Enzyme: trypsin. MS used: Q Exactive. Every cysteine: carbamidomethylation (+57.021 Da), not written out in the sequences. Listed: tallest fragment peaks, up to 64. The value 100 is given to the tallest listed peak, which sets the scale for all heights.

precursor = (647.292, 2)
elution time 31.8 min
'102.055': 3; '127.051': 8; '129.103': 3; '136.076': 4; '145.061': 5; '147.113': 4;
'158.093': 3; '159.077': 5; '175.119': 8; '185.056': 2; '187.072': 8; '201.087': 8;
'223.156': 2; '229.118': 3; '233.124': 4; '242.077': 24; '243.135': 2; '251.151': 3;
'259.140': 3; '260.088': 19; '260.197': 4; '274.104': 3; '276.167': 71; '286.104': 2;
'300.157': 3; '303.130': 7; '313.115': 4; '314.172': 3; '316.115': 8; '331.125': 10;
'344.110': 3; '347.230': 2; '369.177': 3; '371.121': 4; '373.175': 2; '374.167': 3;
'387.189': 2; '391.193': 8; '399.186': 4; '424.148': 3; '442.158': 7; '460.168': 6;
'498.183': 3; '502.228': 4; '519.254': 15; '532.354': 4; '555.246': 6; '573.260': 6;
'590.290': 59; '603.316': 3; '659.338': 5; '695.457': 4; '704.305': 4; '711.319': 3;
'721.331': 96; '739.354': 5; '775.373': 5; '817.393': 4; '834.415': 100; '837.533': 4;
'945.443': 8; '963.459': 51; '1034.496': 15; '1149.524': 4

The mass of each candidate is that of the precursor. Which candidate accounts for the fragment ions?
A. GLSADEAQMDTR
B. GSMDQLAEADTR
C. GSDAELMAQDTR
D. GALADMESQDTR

Candidate C, GSDAELMAQDTR.

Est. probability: 0.99
Fragment matches:
102.06  immonium E
127.05  b2-18
145.06  b2
158.09  y1-17
159.08  int DA-28
175.12  y1
187.07  int DA
201.09  int AE
242.08  b3-18
243.14  int EL
259.14  y2-17
260.09  b3
274.10  int SDA
276.17  y2
303.13  a4
313.12  b4-18
314.17  int AEL
316.12  int DAE
331.13  b4
374.17  y3-17
391.19  y3
442.16  b5-18
460.17  b5
502.23  y4-17
519.25  y4
555.25  b6-18
590.29  y5
721.33  y6
817.39  y7-17
834.42  y7
945.44  y8-18
963.46  y8
1034.50  y9
1149.52  y10